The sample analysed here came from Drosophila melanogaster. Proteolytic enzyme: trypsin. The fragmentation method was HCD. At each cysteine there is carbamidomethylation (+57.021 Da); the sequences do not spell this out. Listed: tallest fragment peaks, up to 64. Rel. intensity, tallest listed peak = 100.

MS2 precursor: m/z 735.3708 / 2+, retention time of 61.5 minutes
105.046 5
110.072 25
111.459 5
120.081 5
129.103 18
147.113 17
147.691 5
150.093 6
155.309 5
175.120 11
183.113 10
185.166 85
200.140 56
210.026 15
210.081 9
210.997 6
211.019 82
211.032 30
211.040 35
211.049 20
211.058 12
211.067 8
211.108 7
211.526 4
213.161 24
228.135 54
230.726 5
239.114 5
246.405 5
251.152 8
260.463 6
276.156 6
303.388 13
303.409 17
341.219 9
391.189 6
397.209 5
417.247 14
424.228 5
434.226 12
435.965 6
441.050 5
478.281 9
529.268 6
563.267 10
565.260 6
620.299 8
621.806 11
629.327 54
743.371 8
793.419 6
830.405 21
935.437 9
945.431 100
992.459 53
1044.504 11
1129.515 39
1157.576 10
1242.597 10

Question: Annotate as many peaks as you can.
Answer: 147.113 [y1 +K] | 276.156 [y2 +E] | 434.226 [y4 +SA] | 563.267 [y5 +E] | 935.437 [y9] | 992.459 [y10 +G] | 1129.515 [y11 +H] | 565.260 [y11++] | 1242.597 [y12 +I] | 621.806 [y12++] | 228.135 [b2 +NI] | 341.219 [b3 +I] | 478.281 [b4 +H] | 129.103 [y1-H2O] | 830.405 [y8-H2O] | 211.108 [b2-NH3] | 200.140 [a2] | 110.072 [immonium H]

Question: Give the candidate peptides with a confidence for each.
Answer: {"NIIHGSDAVESAEK": "99%"}

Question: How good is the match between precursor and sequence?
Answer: Theory gives m/z 735.3652; the error is then +7.7 ppm.

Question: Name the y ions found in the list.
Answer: y1, y2, y4, y5, y9, y10, y11 and y12.

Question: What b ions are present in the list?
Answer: b2, b3 and b4.

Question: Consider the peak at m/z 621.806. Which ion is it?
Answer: The annotation at m/z 621.806 is y12++, which stands for the last 12 residues (IHGSDAVESAEK), charge 2+.